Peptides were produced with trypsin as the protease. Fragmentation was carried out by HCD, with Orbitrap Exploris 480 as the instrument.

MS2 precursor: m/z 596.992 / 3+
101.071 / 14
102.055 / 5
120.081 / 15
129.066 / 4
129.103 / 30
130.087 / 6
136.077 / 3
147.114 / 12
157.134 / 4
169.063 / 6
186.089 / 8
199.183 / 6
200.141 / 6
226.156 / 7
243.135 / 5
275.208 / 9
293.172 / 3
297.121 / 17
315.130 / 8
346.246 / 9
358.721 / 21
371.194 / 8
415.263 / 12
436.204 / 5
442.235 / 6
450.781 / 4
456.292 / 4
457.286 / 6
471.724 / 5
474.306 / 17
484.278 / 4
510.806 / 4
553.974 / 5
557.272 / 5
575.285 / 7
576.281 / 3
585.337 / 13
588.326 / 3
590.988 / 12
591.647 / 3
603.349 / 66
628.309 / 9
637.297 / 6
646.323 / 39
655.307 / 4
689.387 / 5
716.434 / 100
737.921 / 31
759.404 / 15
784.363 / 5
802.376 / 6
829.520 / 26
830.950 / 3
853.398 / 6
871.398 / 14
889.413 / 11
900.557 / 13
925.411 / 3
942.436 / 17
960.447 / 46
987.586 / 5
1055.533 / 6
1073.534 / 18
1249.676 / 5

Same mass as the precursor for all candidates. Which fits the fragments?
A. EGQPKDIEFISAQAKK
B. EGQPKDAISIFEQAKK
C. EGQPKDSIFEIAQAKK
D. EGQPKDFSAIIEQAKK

EGQPKDFSAIIEQAKK, listed as D. In terms of matched b and y ions, the counts are 9 for A, 10 for B, 9 for C and 21 for D.

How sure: very strong, 99%
Annotated peaks: imm. Q at 101.071 | a1 at 102.055 | imm. F at 120.081 | y1-H2O at 129.103 | y1-NH3 at 130.087 | y1 at 147.114 | b2-H2O at 169.063 | internal GQ at 186.089 | internal AK at 200.141 | internal PK at 226.156 | internal IE at 243.135 | y2 at 275.208 | y5-H2O++ at 293.172 | b3-H2O at 297.121 | b3 at 315.130 | y3 at 346.246 | y6++ at 358.721 | internal IEQ at 371.194 | y7++ at 415.263 | b8-H2O++ at 436.204 | internal IEQA at 442.235 | y8++ at 450.781 | y4-H2O at 456.292 | b9-H2O++ at 471.724 | y4 at 474.306 | internal IIEQ at 484.278 | y15+++ at 553.974 | internal PKDFS at 575.285 | y5-H2O at 585.337 | precursor-H2O+++ at 590.988 | y5 at 603.349 | b6-H2O at 637.297 | internal PKDFSA at 646.323 | b6 at 655.307 | y12++ at 689.387 | y6 at 716.434 | y13++ at 737.921 | b7-H2O at 784.363 | b7 at 802.376 | y7 at 829.520 | b8-H2O at 871.398 | b8 at 889.413 | y8 at 900.557 | b9-H2O at 942.436 | b9 at 960.447 | y9 at 987.586 | b10 at 1073.534 | y11 at 1249.676